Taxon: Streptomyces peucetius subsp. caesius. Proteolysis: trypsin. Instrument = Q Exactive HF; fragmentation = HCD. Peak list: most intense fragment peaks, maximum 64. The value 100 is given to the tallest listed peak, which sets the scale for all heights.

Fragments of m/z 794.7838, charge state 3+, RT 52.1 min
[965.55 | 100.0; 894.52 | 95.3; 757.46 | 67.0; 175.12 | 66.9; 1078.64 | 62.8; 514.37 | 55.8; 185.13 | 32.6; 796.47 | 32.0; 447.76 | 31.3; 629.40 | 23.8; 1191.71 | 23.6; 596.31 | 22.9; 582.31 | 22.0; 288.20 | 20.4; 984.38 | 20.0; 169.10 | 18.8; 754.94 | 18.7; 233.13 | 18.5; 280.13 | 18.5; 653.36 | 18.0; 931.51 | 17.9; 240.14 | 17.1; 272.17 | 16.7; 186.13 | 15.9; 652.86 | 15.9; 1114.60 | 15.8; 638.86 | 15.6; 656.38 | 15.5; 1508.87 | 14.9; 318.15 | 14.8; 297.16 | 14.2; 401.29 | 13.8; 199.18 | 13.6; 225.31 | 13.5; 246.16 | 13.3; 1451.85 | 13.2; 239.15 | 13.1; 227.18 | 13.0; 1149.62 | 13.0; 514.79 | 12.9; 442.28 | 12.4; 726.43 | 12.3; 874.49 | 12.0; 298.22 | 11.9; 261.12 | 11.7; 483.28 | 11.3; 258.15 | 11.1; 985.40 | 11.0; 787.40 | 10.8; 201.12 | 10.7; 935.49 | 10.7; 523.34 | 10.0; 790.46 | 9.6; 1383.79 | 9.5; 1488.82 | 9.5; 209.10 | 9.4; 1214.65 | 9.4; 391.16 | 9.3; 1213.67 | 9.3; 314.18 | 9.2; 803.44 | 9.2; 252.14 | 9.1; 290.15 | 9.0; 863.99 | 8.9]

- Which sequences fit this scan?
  {"(cam)-KQKVDFAGPYLLAHQDLLIR": "85%"}

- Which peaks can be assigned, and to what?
  y1 at 175.12, int LA at 185.13, b1 at 186.13, int LL-28 at 199.18, int AH at 209.10, int LL at 227.18, int PY-28 at 233.13, int PY at 261.12, y2 at 288.20, b2-17 at 297.16, int LLA at 298.22, b2 at 314.18, int GPY at 318.15, int DFAG at 391.16, y3 at 401.29, b3 at 442.28, y7(2+) at 447.76, y8(2+) at 483.28, y4 at 514.37, b9(2+) at 514.79, b4-18 at 523.34, b10(2+) at 596.31, y5 at 629.40, b11(2+) at 652.86, b11(2+) M+1 at 653.36, b5 at 656.38, y12(2+) at 726.43, y13(2+) at 754.94, y6 at 757.46, y14(2+) at 790.46, b6 at 803.44, y15(2+) at 863.99, b7 at 874.49, y7 at 894.52, b8 at 931.51, y8 at 965.55, y9 at 1078.64, y10 at 1191.71, y12 at 1451.85, b13 at 1488.82, y13 at 1508.87

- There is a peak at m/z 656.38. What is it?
  m/z 656.38, ion b5, the first 5 residues (KQKVD), charge 1+.

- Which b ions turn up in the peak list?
  b1, b2, b3, b5, b6, b7, b8, b9, b10, b11 and b13.

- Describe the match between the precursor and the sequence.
  +3.2 ppm, based on a calculated m/z of 794.7813.

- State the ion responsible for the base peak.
  What appears at m/z 965.55 is y8, namely the last 8 residues (AHQDLLIR), charge 1+.